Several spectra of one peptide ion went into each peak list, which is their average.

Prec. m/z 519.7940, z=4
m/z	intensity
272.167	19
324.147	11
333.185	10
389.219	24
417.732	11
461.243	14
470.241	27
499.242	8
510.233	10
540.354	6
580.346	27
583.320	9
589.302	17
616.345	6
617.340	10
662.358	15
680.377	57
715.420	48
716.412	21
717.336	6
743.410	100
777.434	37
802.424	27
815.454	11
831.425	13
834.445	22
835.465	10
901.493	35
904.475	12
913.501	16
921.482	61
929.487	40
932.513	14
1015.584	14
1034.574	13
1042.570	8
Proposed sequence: VLRPGGYWILSGPPIHWK (very high, 99%)
Modifications: none
Bonds covered: 12 of 17
Stretches of unproven order: V1-L2, R3-G6, W17-K18
Ion assignments:
272.167	19	n/a
324.147	11	internal HW
333.185	10	y2
389.219	24	y6^2
417.732	11	y7^2
461.243	14	y8^2
470.241	27	y3
499.242	8	n/a
510.233	10	n/a
540.354	6	n/a
580.346	27	b6
583.320	9	y4
589.302	17	n/a
616.345	6	n/a
617.340	10	n/a
662.358	15	n/a
680.377	57	y5
715.420	48	a7
716.412	21	a7 iso1
717.336	6	n/a
743.410	100	b7
777.434	37	y6
802.424	27	n/a
815.454	11	n/a
831.425	13	n/a
834.445	22	y7
835.465	10	n/a
901.493	35	a8
904.475	12	y8-NH3
913.501	16	n/a
921.482	61	y8
929.487	40	b8
932.513	14	y16^2
1015.584	14	n/a
1034.574	13	y9
1042.570	8	b9

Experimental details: In terms of species, the sample is from Zea mays. Fragmentation | CID.